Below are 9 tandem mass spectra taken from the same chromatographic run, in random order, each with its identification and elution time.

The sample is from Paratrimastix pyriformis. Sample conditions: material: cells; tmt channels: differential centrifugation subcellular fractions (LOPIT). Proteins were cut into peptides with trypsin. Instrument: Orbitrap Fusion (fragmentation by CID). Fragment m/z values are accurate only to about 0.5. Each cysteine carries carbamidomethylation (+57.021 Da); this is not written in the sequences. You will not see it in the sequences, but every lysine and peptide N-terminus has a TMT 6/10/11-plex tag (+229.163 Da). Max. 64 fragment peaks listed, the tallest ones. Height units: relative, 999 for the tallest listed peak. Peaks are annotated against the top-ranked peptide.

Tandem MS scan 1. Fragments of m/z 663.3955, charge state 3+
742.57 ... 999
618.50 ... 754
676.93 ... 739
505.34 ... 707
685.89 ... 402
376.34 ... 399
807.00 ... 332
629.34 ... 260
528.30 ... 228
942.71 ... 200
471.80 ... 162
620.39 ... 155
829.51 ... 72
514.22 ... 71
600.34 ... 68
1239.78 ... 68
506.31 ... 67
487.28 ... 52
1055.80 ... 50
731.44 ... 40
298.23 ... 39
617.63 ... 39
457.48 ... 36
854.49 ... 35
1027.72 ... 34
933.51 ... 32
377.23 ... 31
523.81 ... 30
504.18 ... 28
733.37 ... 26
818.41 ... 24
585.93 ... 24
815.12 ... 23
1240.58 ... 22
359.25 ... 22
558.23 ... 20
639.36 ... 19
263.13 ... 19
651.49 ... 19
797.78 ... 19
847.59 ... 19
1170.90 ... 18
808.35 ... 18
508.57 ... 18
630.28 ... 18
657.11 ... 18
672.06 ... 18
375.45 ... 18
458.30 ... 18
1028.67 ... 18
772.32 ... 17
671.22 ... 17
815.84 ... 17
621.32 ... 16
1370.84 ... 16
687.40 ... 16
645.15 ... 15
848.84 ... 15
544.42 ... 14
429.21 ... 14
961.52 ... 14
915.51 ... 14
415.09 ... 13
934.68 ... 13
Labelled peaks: 376.34 y1 +K, 505.34 y2 +E, 618.50 y3 +L, 731.44 y4 +L, 818.41 y5 +S, 933.51 y6 +D, 523.81 y7++ +I, 457.48 b2 +VQ, 829.51 b6, 942.71 b7 +L, 471.80 b7++, 1055.80 b8 +I, 528.30 b8++, 585.93 b9++ +D, 629.34 b10++ +S, 685.89 b11++ +L, 742.57 b12++ +L, 807.00 b13++ +E, 359.25 y1-NH3, 487.28 y2-H2O, 1239.78 b10-H2O, 620.39 b10-H2O++, 676.93 b11-H2O++, 377.23 y1 isotope, 506.31 y2 isotope, 934.68 y6 isotope
Candidate: VQSLDGLIDSLLEK
Conf.: very strong
Lower-ranked matches: none
RT: 175.6 min

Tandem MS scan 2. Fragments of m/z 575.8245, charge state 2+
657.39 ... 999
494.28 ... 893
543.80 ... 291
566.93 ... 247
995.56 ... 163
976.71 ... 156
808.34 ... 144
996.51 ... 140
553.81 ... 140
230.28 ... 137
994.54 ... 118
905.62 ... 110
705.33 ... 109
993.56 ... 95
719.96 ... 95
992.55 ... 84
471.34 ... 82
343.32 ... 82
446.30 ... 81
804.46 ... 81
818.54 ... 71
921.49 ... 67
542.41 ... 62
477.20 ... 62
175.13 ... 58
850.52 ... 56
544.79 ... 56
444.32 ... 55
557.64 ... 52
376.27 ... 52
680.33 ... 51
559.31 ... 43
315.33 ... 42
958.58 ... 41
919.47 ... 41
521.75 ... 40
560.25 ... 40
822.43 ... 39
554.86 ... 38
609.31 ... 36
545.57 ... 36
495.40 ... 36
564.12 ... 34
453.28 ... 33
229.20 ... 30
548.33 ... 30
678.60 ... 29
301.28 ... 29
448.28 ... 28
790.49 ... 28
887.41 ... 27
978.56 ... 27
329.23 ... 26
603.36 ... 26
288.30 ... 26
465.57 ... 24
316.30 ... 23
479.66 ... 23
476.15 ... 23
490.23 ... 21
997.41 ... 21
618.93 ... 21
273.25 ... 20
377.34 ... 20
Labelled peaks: 175.13 y1 +R, 494.28 y4 +FTA, 609.31 y5 +D, 680.33 y6 +A, 808.34 y7 +Q, 343.32 b1 +L, 471.34 b2 +Q, 542.41 b3 +A, 657.39 b4 +D, 804.46 b5 +F, 905.62 b6 +T, 229.20 y2-NH3, 329.23 y3-H2O, 790.49 y7-H2O, 453.28 b2-H2O, 887.41 b6-H2O, 958.58 b7-H2O, 315.33 a1, 566.93 parent-H2O++, 495.40 y4 isotope
Candidate: LQADFTAR
Conf.: very strong
Lower-ranked matches: none
RT: 77.1 min

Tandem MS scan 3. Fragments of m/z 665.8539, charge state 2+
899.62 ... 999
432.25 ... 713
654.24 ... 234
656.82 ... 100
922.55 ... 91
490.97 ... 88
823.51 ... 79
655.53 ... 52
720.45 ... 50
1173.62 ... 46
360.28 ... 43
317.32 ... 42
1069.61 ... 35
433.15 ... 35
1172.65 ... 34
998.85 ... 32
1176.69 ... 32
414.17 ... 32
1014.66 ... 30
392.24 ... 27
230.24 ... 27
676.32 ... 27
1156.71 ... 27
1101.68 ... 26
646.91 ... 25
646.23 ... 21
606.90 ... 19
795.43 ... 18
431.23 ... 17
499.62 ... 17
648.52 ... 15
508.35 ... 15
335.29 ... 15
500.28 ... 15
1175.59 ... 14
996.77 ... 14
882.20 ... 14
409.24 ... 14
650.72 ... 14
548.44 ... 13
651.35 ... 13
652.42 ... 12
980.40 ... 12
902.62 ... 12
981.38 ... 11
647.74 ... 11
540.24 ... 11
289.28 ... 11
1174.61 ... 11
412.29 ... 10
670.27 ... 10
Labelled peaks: 655.53 y5, 899.62 y7 +PF, 1014.66 y8 +D, 317.32 b1 +S, 432.25 b2 +D, 676.32 b4 +PF, 823.51 b5 +F, 922.55 b6 +V, 1069.61 b7 +F, 1156.71 b8 +S, 392.24 y3-NH3, 414.17 b2-H2O, 656.82 parent-H2O++, 433.15 b2 isotope
Candidate: SDPFFVFSR
Conf.: very strong
Lower-ranked matches: none
RT: 122.6 min

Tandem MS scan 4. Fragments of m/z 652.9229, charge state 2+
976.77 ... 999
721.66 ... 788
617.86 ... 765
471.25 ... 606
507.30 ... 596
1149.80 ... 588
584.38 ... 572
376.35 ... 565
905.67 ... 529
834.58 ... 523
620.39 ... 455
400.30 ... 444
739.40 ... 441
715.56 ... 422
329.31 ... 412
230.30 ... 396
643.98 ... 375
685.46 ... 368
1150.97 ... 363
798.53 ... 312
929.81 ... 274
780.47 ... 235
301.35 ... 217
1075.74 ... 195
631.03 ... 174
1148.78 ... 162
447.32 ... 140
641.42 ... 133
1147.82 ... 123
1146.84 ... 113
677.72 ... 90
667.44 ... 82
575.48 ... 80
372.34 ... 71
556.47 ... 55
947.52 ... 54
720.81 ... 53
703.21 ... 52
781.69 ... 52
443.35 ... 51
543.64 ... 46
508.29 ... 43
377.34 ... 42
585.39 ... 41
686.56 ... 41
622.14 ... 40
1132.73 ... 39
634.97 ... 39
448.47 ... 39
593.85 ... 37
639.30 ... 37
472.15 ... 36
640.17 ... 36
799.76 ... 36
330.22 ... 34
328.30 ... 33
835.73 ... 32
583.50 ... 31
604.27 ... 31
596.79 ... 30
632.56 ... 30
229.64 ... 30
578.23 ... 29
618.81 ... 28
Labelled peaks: 376.35 y1 +K, 507.30 y2 +M, 620.39 y3 +L, 721.66 y4 +T, 834.58 y5 +L, 905.67 y6 +A, 976.77 y7 +A, 329.31 b1 +V, 400.30 b2 +A, 471.25 b3 +A, 584.38 b4 +L, 685.46 b5 +T, 798.53 b6 +L, 667.44 b5-H2O, 780.47 b6-H2O, 301.35 a1, 372.34 a2, 443.35 a3, 556.47 a4, 643.98 parent-H2O++, 377.34 y1 isotope, 472.15 b3 isotope, 508.29 y2 isotope, 585.39 b4 isotope, 686.56 b5 isotope, 835.73 y5 isotope
Candidate: VAALTLMK
Conf.: very strong
Lower-ranked matches: none
RT: 111.5 min

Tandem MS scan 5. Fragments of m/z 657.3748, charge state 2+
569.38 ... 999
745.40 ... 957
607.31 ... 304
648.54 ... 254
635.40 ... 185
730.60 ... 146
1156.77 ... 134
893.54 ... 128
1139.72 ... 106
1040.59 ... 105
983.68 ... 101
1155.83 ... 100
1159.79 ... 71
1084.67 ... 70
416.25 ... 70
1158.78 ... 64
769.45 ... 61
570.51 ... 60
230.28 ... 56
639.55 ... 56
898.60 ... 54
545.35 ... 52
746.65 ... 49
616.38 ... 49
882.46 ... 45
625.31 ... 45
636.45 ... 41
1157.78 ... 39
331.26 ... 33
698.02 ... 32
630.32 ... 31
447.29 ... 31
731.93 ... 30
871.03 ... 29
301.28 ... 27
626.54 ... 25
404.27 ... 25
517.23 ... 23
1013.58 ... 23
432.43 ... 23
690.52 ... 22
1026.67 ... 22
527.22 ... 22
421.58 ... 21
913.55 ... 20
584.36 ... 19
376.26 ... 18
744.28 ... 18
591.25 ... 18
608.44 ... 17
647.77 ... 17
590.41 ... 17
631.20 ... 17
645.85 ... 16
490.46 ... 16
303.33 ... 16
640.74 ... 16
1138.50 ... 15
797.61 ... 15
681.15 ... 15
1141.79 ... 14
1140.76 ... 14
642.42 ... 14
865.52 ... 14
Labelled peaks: 769.45 y6, 882.46 y7 +L, 983.68 y8 +T, 331.26 b1 +T, 432.43 b2 +T, 545.35 b3 +L, 616.38 b4 +A, 730.60 b5 +N, 893.54 b6 +Y, 1040.59 b7 +F, 1139.72 b8 +V, 648.54 parent-H2O++, 1140.76 b8 isotope
Candidate: TTLANYFVR
Conf.: very strong
Lower-ranked matches: none
RT: 101.7 min

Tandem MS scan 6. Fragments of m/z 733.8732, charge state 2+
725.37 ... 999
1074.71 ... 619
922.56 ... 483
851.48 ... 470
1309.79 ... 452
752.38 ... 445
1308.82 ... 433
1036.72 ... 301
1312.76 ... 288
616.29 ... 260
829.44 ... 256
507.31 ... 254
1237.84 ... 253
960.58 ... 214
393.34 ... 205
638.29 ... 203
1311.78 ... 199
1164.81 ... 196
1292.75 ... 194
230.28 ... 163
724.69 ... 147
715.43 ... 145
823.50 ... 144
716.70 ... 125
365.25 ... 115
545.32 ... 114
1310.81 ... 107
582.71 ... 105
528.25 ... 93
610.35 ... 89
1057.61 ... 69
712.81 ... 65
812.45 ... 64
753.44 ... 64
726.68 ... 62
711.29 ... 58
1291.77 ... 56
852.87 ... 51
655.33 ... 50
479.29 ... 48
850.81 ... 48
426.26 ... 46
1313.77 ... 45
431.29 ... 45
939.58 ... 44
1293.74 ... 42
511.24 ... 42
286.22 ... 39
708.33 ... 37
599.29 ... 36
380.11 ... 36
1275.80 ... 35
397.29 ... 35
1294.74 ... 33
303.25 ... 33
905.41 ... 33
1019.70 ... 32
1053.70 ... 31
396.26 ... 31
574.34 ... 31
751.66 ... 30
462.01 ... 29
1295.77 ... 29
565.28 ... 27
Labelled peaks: 303.25 y2 +QR, 431.29 y3 +Q, 545.32 y4 +N, 616.29 y5 +A, 715.43 y6 +V, 829.44 y7 +N, 960.58 y8 +M, 1074.71 y9 +N, 393.34 b1 +Y, 507.31 b2 +N, 638.29 b3 +M, 752.38 b4 +N, 851.48 b5 +V, 922.56 b6 +A, 1036.72 b7 +N, 1164.81 b8 +Q, 1292.75 b9 +Q, 286.22 y2-NH3, 528.25 y4-NH3, 599.29 y5-NH3, 812.45 y7-NH3, 1057.61 y9-NH3, 905.41 b6-NH3, 1019.70 b7-NH3, 1275.80 b9-NH3, 365.25 a1, 479.29 a2, 610.35 a3, 823.50 a5, 725.37 parent-H2O++, 753.44 b4 isotope, 1293.74 b9 isotope
Candidate: YNMNVANQQR
Conf.: very strong
Lower-ranked matches: none
RT: 57.1 min

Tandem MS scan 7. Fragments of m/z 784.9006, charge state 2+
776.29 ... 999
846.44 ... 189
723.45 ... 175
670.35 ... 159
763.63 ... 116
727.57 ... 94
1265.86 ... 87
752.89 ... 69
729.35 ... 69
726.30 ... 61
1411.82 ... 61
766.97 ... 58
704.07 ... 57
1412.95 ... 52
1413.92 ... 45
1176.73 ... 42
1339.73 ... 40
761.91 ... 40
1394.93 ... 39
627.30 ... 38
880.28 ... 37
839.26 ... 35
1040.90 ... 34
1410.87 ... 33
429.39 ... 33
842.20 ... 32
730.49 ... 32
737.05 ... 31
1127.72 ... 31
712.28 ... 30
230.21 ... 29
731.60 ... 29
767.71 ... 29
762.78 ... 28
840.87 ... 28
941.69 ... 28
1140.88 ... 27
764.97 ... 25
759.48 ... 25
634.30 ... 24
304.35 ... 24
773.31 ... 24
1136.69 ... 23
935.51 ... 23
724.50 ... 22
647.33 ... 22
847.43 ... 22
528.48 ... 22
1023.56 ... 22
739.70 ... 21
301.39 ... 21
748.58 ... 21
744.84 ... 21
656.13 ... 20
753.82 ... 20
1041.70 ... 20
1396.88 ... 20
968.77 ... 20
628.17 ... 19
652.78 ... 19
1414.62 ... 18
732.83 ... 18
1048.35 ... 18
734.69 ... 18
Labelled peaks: 304.35 y2 +ER, 935.51 y7, 1176.73 y9 +QL, 1023.56 b6, 1136.69 b7 +I, 1265.86 b8 +E, 1394.93 b9 +E, 528.48 y4-H2O, 776.29 parent-H2O++
Candidate: YQLQCTIEER
Conf.: very strong
Lower-ranked matches: none
RT: 78.7 min

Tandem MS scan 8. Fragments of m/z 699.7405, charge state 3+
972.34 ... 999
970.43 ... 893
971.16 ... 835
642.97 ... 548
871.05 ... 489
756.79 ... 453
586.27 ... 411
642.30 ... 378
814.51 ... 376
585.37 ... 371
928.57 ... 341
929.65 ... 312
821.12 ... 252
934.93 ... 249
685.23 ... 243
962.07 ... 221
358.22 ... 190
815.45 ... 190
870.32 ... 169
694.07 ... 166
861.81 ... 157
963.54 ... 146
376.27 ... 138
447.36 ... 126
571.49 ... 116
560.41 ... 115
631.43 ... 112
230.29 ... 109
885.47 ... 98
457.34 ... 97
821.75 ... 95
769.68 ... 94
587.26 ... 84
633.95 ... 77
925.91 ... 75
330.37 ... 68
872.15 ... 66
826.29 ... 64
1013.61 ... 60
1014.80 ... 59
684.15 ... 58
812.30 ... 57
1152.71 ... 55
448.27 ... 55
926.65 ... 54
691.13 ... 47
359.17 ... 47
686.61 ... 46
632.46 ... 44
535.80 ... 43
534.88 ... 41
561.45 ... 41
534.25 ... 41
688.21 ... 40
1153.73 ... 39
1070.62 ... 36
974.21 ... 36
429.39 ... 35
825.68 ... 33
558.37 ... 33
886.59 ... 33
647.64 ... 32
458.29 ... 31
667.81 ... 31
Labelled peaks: 376.27 y1 +K, 447.36 y2 +A, 560.41 y3 +L, 631.43 y4 +A, 928.57 y7 +PEA, 642.30 y10++ +AQR, 756.79 y12++ +VE, 821.12 y13++ +E, 870.32 y14++ +V, 358.22 b1 +Q, 457.34 b2 +V, 586.27 b3 +E, 814.51 b5 +VE, 885.47 b6 +A, 1013.61 b7 +Q, 585.37 b8++ +R, 769.68 b12++, 558.37 a3, 861.81 b14++ or y14-H2O++, 694.07 parent-H2O+++, 359.17 b1 isotope, 458.29 b2 isotope, 561.45 y3 isotope, 587.26 b3 isotope, 632.46 y4 isotope, 815.45 b5 isotope, 886.59 b6 isotope
Candidate: QVEVEAQRPEAALAK
Conf.: very strong
Lower-ranked matches: none
RT: 76.4 min

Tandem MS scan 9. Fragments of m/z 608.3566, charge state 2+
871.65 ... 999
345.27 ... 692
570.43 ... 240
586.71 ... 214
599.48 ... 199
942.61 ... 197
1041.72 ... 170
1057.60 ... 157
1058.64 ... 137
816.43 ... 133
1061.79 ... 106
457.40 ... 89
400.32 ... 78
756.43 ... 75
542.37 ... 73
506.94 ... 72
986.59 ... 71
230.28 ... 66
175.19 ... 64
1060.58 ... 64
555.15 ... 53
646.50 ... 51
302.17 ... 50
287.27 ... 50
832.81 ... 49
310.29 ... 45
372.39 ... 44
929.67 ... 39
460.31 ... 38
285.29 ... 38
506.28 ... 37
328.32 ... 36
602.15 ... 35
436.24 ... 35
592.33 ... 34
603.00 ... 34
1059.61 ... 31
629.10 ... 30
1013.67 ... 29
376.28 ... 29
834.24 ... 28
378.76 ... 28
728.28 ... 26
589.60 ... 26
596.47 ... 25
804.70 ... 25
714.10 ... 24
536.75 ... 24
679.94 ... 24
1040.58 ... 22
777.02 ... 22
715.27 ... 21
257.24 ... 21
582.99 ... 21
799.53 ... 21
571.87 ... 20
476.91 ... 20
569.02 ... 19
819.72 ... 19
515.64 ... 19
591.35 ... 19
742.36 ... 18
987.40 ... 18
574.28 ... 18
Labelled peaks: 175.19 y1 +R, 345.27 y3 +AV, 460.31 y4 +D, 646.50 y5 +W, 816.43 y7 +GL, 929.67 y8 +I, 287.27 b1 +G, 400.32 b2 +I, 457.40 b3 +G, 570.43 b4 +L, 871.65 b6 +WD, 942.61 b7 +A, 1041.72 b8 +V, 257.24 y2-NH3, 328.32 y3-NH3, 799.53 y7-NH3, 372.39 a2, 1013.67 a8, 599.48 parent-H2O++
Candidate: GIGLWDAVR
Conf.: very strong
Lower-ranked matches: none
RT: 109.5 min